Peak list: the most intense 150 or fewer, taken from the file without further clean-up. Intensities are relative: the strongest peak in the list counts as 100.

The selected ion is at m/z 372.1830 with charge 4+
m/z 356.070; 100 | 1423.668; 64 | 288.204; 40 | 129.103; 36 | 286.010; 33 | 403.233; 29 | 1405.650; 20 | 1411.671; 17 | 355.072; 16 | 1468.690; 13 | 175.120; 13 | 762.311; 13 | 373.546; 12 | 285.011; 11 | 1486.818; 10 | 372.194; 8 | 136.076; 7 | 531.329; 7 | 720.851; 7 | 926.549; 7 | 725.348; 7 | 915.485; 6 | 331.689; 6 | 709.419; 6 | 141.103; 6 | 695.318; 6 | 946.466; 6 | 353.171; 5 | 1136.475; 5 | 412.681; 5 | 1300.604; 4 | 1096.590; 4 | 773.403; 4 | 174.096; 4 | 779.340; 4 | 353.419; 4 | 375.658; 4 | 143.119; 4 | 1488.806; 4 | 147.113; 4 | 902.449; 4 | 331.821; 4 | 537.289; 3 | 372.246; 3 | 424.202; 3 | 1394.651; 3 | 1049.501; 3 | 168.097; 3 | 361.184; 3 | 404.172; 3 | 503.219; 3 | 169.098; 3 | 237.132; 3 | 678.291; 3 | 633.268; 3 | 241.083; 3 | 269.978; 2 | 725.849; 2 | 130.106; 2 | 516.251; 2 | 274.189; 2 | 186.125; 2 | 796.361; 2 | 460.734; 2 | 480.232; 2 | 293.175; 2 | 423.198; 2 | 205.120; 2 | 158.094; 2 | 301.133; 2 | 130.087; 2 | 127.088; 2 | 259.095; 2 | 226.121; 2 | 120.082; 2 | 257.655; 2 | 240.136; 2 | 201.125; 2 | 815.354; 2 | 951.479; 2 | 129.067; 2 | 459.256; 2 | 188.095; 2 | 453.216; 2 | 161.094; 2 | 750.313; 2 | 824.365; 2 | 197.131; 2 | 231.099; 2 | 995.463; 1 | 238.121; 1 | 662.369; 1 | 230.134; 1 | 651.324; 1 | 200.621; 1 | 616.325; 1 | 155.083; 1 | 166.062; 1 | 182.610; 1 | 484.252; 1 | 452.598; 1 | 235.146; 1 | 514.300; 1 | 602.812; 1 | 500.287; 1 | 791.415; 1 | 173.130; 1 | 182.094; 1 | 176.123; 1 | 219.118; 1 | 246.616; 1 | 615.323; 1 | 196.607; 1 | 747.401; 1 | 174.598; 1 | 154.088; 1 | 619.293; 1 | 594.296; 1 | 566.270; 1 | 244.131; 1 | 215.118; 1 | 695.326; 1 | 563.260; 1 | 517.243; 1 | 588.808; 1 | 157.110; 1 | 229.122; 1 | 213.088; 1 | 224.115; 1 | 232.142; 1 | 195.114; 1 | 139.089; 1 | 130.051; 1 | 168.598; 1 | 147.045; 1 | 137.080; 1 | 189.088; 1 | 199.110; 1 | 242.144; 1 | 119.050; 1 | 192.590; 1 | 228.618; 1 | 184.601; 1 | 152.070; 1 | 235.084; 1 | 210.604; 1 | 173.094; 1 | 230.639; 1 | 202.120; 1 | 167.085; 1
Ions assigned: 175.120 y1; 288.204 y2; 403.233 y3; 202.120 y3²⁺; 531.329 y4; 662.369 y5; 331.689 y5²⁺; 791.415 y6; 460.734 y7²⁺; 1049.501 y8; 453.216 y10³⁺; 219.118 b3²⁺; 566.270 b4; 695.318 b5; 824.365 b6; 412.681 b6²⁺; 157.110 y1-H2O; 158.094 y1-NH3; 514.300 y4-NH3; 257.655 y4-NH3²⁺; 773.403 y6-H2O; 902.449 y7-H2O; 516.251 y8-H2O²⁺; 226.121 b2-NH3; 210.604 b3-NH3²⁺; 678.291 b5-NH3; 404.172 b6-NH3²⁺; 796.361 a6; 176.123 y1+i
Proposed sequence: KNH[Carbamidomethyl]EEEMKDLR (70%); alternatively K[Carbamidomethyl]NHEEEMKDLR (5%); alternatively [Carbamidomethyl]-KNHEEEMKDLR (5%)
The peaks do not settle the modification site.
Source protein: Keratin, type I cytoskeletal 10 (KRT10, P13645); Location: 285-295; Protein's organism: Homo sapiens

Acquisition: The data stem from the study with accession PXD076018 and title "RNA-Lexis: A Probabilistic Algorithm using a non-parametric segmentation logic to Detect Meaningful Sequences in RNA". The sample material stems from Homo sapiens. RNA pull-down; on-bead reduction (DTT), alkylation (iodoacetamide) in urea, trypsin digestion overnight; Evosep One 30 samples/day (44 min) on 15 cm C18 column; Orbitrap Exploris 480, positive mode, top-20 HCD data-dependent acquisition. Digestion was done with trypsin. The mass spectrometer was Orbitrap Exploris 480. Processing: isotope clusters collapsed and converted to charge 1; other peaks left as measured.